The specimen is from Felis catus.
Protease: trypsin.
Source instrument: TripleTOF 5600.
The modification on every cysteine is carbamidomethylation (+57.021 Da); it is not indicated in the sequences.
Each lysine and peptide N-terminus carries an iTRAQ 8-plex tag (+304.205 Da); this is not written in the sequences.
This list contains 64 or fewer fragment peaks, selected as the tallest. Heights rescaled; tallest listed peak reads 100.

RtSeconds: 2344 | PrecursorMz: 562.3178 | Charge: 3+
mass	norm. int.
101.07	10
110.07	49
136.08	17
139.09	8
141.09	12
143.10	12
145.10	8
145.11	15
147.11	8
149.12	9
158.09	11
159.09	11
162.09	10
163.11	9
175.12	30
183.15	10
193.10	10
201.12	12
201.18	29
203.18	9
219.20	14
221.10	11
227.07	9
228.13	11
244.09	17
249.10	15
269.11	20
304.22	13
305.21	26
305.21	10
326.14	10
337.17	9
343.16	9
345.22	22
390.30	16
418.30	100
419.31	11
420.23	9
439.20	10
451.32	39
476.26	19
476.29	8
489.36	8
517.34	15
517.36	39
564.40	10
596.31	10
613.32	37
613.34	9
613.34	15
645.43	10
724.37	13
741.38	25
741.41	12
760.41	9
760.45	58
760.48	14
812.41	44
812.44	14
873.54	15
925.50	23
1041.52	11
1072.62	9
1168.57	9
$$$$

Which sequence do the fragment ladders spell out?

The precursor ion at m/z 562.3178 carries charge 3+, so its neutral mass is 1683.932 Da.

y ions in order from the C-terminus, measured from water plus a proton (19.018):
y1 175.12: +156.10 = R
y3 345.22: +170.10 = a gap (could be A + V, or G + L/I, in either order)
y4 476.26: +131.04 = M
y5 613.32: +137.06 = H
y6 741.38: +128.06 = Q
y7 812.41: +71.03 = A
y8 925.50: +113.09 = L/I
y10 1168.57: +243.07 = a gap (could be D + Q, or E + N, in either order)
Taking the last y ion from MH+ leaves 516.37 = a gap (could be L/I + V, after taking off the terminal +304.21, in either order)

Series: b; read from: N-terminus; start: a proton (1.007):
b1 418.30: +417.29 = L/I with the terminal +304.21
b2 517.36: +99.06 = V
b3 645.43: +128.07 = Q
b4 760.45: +115.02 = D
b5 873.54: +113.09 = L/I
b7 1072.62: +199.08 = a gap (could be A + Q, in either order)

What the steps support is LVQDLAQHM{170.10}R; they leave the rest open. Any L could be I.

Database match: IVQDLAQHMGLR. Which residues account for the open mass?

The gap of 170.10 is GL, calculated 170.106.
The peptide's calculated mass is 1683.940 Da.

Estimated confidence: near certain, 99%
Ions assigned:
- Imm-H, 110.07
- y1-NH3, 158.09
- y1, 175.12
- int VQ, 228.13
- int QD, 244.09
- int HM, 269.11
- int VQD, 343.16
- y3, 345.22
- a1, 390.30
- b1, 418.30
- y4, 476.26
- a2, 489.36
- b2, 517.36
- y5, 613.32
- b3, 645.43
- y6, 741.38
- b4, 760.45
- y7, 812.41
- b5, 873.54
- y8, 925.50
- b7, 1072.62
- y10, 1168.57